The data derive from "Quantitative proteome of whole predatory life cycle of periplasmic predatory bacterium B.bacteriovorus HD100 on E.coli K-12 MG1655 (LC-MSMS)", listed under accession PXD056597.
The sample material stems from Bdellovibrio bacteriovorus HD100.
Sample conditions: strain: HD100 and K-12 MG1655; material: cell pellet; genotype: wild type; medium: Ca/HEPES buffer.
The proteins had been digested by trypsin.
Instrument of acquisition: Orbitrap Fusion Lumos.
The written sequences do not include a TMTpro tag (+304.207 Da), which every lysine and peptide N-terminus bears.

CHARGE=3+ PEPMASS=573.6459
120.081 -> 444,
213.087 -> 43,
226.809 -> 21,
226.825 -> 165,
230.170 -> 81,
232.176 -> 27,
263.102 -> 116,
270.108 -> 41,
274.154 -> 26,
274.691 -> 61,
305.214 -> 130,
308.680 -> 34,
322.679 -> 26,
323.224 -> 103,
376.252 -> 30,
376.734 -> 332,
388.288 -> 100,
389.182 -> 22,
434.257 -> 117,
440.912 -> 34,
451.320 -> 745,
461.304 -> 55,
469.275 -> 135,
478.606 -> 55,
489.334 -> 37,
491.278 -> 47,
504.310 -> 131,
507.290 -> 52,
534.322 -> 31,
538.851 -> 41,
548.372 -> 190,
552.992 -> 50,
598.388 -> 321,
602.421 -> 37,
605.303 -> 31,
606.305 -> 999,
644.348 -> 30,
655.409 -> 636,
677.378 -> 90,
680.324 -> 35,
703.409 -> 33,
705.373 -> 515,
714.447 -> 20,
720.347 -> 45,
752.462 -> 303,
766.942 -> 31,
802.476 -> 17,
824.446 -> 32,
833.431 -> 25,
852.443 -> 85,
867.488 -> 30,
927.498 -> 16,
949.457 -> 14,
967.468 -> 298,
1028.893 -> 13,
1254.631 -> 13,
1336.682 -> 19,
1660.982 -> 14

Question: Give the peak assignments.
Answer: 120.081 [imm F], 213.087 [internal-DP], 263.102 [internal-FD], 270.108 [internal-DPG], 305.214 [cleaved tag], 376.734 [y4^2], 434.257 [b1], 451.320 [y1], 491.278 [b2], 598.388 [y2], 606.305 [b3], 655.409 [y3], 677.378 [a4], 705.373 [b4], 752.462 [y4], 824.446 [a5], 852.443 [b5], 867.488 [y5], 949.457 [b6-18], 967.468 [b6]

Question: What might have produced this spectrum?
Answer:
#1 EGDVFDPGFK 0.99